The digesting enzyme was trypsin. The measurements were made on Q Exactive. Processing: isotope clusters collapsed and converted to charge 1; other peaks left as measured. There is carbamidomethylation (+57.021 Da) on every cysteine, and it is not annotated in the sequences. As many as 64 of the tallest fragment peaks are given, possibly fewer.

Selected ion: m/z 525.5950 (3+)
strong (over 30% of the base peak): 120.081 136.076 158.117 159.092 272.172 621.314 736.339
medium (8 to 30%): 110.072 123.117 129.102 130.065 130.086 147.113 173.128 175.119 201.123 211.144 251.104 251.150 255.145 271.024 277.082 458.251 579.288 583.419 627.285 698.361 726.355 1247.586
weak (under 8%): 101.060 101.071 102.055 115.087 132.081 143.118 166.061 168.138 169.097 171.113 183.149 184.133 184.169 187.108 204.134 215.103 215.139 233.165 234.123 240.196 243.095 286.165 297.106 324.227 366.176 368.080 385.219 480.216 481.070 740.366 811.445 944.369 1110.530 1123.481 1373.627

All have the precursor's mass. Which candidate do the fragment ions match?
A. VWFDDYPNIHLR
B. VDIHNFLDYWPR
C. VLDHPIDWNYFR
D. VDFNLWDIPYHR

Which one? B, VDIHNFLDYWPR. Matches among the b and y ions: 1 for A, 10 for B, 3 for C and 2 for D.

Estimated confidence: very strong, 99%
Marked peaks: y1 = 175.12; y2 = 272.17; y3 = 458.25; y4 = 621.31; y5 = 736.34; y8 = 1110.53; y9 = 1247.59; b2 = 215.10; b5 = 579.29; b6 = 726.36; y2-NH3 = 255.15; a2 = 187.11; a6 = 698.36; internal-IH = 251.15; internal-DIH = 366.18; Imm-H = 110.07; Imm-F = 120.08; Imm-Y = 136.08; Imm-W = 159.09